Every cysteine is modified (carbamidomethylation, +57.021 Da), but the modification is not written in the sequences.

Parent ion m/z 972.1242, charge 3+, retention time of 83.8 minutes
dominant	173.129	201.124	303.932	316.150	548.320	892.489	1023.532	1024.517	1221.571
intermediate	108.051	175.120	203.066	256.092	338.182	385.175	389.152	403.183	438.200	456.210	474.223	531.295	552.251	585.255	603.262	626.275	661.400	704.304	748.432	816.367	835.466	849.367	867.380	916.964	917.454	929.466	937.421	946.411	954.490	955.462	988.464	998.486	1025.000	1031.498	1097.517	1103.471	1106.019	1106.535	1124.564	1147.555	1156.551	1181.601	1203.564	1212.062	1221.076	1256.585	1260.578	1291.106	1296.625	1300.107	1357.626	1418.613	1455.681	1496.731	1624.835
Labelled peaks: 175.12 = y_1 +R | 338.18 = y_2 +Y | 548.32 = y_4 +PL | 661.40 = y_5 +I | 748.43 = y_6 +S | 835.47 = y_7 +S | 892.49 = y_8 +G | 1023.53 = y_9 +M | 1124.56 = y_10 +T | 1181.60 = y_11 +G | 1296.63 = y_12 +D | 1496.73 = y_14 +SL | 916.96 = y_17^2 +HAQ | 1024.52 = y_19^2 +SQ | 1106.02 = y_20^2 +Y | 1156.55 = y_21^2 +T | 1221.08 = y_22^2 +E | 1256.59 = y_23^2 +A | 1300.11 = y_24^2 +S | 1357.63 = y_25^2 +D | 201.12 = b_2 +SL | 316.15 = b_3 +D | 403.18 = b_4 +S | 474.22 = b_5 +A | 603.26 = b_6 +E | 704.30 = b_7 +T | 867.38 = b_8 +Y | 1418.61 = b_13 | 946.41 = b_18^2 | 531.30 = y_4-NH3 | 1097.52 = y_20-NH3^2 | 1147.56 = y_21-H2O^2 | 1212.06 = y_22-H2O^2 | 1291.11 = y_24-H2O^2 | 385.18 = b_4-H2O | 456.21 = b_5-H2O | 585.26 = b_6-H2O | 849.37 = b_8-H2O | 937.42 = b_18-H2O^2 | 173.13 = a_2 | 203.07 = internal-DS | 1221.57 = y_22^2+i
Peptide matches:
1) SLDSAETYSQHAQSLDGTMGSSIPLYR [99%]
Chemical formula: C123H192N34O46S
Precursor error: +2.0 ppm
Explained intensity: 79%
Bonds covered: 20 of 26
Protein match: Sorbin and SH3 domain-containing protein 2 (Sorbs2, Q3UTJ2)
Residues: 130-156
Measured neutral mass: 2913.351 Da
Order not fixed by the main ion series: S1-L2, S9-Q10, H11-Q13, S14-L15, P24-L25

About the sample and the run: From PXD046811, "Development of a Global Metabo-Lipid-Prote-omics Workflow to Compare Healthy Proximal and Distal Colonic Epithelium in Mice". organism=Mus musculus. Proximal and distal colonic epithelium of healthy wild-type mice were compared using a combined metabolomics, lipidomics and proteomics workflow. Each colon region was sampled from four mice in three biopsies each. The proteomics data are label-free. Proteolytic enzyme: trypsin. Spectra from Q Exactive HF-X, fragmentation method HCD.